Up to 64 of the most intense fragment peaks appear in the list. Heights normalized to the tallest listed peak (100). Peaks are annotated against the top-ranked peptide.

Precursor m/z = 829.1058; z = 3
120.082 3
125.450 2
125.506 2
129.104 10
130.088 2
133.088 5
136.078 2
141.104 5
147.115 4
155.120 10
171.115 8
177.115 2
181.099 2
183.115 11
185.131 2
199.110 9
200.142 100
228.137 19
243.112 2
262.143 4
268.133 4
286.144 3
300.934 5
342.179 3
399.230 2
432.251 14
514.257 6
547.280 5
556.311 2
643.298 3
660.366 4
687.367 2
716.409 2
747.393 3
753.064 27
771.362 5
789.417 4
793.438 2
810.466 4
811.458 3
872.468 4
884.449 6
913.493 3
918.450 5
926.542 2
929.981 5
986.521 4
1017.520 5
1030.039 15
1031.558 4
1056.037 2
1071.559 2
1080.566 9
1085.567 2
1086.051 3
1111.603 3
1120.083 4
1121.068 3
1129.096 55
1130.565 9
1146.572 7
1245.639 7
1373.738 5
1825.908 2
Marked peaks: 147.115 = y1+, 262.143 = y2+, 432.251 = y4+, 547.280 = y5+, 660.366 = y6+, 789.417 = y7+, 918.450 = y8+, 1017.520 = y9+, 1146.572 = y10+, 1245.639 = y11+, 1373.738 = y12+, 687.367 = y12++, 872.468 = y15++, 929.981 = y16++, 986.521 = y17++, 1030.039 = y18++, 1080.566 = y19++, 1129.096 = y20++, 753.064 = y20+++, 228.137 = b2+, 129.104 = y1-H2O+, 130.088 = y1-NH3+, 1071.559 = y19-H2O++, 1120.083 = y20-H2O++, 200.142 = a2+, 171.115 = internal-GL, 181.099 = internal-PT-H2O, 199.110 = internal-PT, 268.133 = internal-PTS-H2O, 286.144 = internal-PTS, 399.230 = internal-IPTS, 514.257 = internal-PTSLD, 643.298 = internal-PTSLDE
Possible sequences: {"NIPTSLDEQIKVEVEEIDGLDK picked at isotope +1": 0.85}
Modified residues: none; Monoisotopic mass: 2483.2643 Da; Backbone bonds with an ion: 17 of 21; Measured neutral mass: 2484.296 Da (M+1 peak); Order not fixed by the main ion series: N1-I2, E8-I10, G19-L20

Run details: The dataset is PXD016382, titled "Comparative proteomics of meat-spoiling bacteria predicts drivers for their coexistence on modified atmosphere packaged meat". Recorded for this sample: material: bacterial cells; medium: meat simulation medium; time: exponential growth phase. Digestion was done with trypsin. How were the spectra acquired? On Q Exactive HF-X, using HCD.